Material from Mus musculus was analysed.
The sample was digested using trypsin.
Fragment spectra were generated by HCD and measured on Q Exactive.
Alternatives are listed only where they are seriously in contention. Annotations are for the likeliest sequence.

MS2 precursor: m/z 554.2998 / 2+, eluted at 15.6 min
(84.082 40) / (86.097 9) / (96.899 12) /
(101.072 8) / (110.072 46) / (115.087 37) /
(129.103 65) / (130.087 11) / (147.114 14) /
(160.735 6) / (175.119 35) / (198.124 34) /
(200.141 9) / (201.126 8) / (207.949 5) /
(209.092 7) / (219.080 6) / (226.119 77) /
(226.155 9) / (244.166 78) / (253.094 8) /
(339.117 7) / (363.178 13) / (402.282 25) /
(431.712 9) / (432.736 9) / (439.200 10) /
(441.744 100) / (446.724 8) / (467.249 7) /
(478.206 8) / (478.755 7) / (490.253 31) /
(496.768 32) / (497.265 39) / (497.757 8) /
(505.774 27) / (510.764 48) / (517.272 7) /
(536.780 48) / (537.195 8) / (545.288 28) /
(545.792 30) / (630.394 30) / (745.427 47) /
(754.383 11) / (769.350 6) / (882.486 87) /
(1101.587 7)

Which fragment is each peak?
y1 +K 147.114, y3 +RV 402.282, y5 +LD 630.394, y6 +D 745.427, y7 +H 882.486, y7++ 441.744, y8++ +Q 505.774, b2 +PQ 226.119, b3 +H 363.178, b4 +D 478.206, b7++ +LDR 431.712, y1-H2O 129.103, y1-NH3 130.087, y7-H2O++ 432.736, y8-H2O++ 496.768, y8-NH3++ 497.265, b2-NH3 209.092, a2 198.124, parent-NH3++ 545.792, internal HD 253.094, imm(K-NH3) 84.082, imm(L/I) 86.097, imm(Q) 101.072, imm(H) 110.072

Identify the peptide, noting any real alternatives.
PQHDLDRVK
Chance of being right: 99%

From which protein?
Cytochrome b-c1 complex subunit Rieske, mitochondrial (Uqcrfs1, Q9CR68), residues 198 to 206.